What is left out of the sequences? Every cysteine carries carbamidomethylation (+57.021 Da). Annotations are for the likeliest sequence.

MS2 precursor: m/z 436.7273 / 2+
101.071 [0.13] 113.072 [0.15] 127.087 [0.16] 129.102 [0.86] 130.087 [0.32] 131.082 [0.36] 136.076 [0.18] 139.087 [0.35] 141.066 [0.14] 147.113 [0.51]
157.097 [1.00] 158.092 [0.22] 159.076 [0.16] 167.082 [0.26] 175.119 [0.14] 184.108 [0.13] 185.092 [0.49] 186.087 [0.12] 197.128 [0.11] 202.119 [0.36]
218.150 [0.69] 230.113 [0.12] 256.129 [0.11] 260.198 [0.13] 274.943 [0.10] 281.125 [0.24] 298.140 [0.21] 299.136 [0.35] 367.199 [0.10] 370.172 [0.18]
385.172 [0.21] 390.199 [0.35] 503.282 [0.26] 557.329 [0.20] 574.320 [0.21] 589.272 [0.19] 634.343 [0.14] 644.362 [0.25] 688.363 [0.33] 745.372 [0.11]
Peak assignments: 147.113: y1, 218.150: y2, 390.199: y4, 503.282: y5, 574.320: y6, 688.363: y7, 185.092: b2, 299.136: b3, 370.172: b4, 129.102: y1-H2O, 130.087: y1-NH3, 167.082: b2-H2O, 281.125: b3-H2O, 157.097: a2, 158.092: internal NA-CO, 186.087: internal NA
Proposed peptides: {"[+26.0157]-ASNALGDAK": "90%"}
Error: +0.1 ppm
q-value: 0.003
Neutral mass: 871.440 Da
Residues the ladder does not order: A1-S2, G6-D7

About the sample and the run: Sample organism: Chlorella vulgaris. Sample conditions: material: whole cells; treatment: spark discharge; extract: pellet; time: directly processed. Digestion of the proteins employed trypsin. The mass spectrometer used was Q Exactive, with HCD as the fragmentation method.